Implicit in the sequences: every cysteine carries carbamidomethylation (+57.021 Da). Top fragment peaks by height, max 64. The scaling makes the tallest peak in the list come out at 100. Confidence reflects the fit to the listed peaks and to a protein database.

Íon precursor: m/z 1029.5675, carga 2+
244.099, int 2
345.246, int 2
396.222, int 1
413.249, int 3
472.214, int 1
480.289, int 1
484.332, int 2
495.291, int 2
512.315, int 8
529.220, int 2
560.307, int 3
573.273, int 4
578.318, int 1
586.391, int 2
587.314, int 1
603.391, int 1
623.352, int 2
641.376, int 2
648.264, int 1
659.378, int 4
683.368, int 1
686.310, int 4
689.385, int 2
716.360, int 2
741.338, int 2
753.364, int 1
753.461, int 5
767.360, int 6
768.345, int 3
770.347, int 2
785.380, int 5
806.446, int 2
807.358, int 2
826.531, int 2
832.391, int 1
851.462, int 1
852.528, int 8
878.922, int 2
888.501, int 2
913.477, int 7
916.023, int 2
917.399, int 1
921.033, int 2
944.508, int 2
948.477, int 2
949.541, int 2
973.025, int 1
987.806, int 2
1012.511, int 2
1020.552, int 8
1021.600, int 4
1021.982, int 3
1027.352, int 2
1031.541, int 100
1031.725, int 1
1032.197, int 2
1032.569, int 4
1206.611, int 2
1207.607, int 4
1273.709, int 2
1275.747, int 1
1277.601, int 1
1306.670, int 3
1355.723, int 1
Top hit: IGNKVQLVGDDLFVTNVAR
Confidence: near certain
Modified residues: none | Molecular formula: C91H152N26O28 | Theoretical neutral mass: 2057.1269 Da | Mass error: -3.2 ppm | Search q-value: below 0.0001 | Neutral mass: 2057.120 Da | Order not shown by the fragments: N3-K4, Q6-L7, G9-L12, T15-R19
Peak identities:
244.099, int 2 <none>
345.246, int 2 <none>
396.222, int 1 <b4-NH3>
413.249, int 3 <b4>
472.214, int 1 <none>
480.289, int 1 <none>
484.332, int 2 <none>
495.291, int 2 <b5-NH3>
512.315, int 8 <b5>
529.220, int 2 <none>
560.307, int 3 <y5>
573.273, int 4 <none>
578.318, int 1 <none>
586.391, int 2 <none>
587.314, int 1 <none>
603.391, int 1 <none>
623.352, int 2 <b6-NH3>
641.376, int 2 <y6-H2O>
648.264, int 1 <none>
659.378, int 4 <y6>
683.368, int 1 <none>
686.310, int 4 <none>
689.385, int 2 <none>
716.360, int 2 <none>
741.338, int 2 <none>
753.364, int 1 <none>
753.461, int 5 <b7>
767.360, int 6 <none>
768.345, int 3 <none>
770.347, int 2 <none>
785.380, int 5 <none>
806.446, int 2 <y7>
807.358, int 2 <none>
826.531, int 2 <none>
832.391, int 1 <none>
851.462, int 1 <none>
852.528, int 8 <b8>
878.922, int 2 <none>
888.501, int 2 <none>
913.477, int 7 <none>
916.023, int 2 <none>
917.399, int 1 <none>
921.033, int 2 <none>
944.508, int 2 <y17++>
948.477, int 2 <none>
949.541, int 2 <none>
973.025, int 1 <y18++>
987.806, int 2 <none>
1012.511, int 2 <none>
1020.552, int 8 <parent-H2O++>
1021.600, int 4 <none>
1021.982, int 3 <none>
1027.352, int 2 <none>
1031.541, int 100 <none>
1031.725, int 1 <none>
1032.197, int 2 <none>
1032.569, int 4 <none>
1206.611, int 2 <y11>
1207.607, int 4 <none>
1273.709, int 2 <none>
1275.747, int 1 <none>
1277.601, int 1 <none>
1306.670, int 3 <none>
1355.723, int 1 <none>

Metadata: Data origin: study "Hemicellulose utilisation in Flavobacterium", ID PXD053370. Species: Flavobacterium sp. F52. Sample conditions: strain: DSM2064 (UW101); material: whole cells; medium: minimal A medium with glucose. Enzymatic digestion was performed using trypsin. Instrument = Orbitrap Fusion.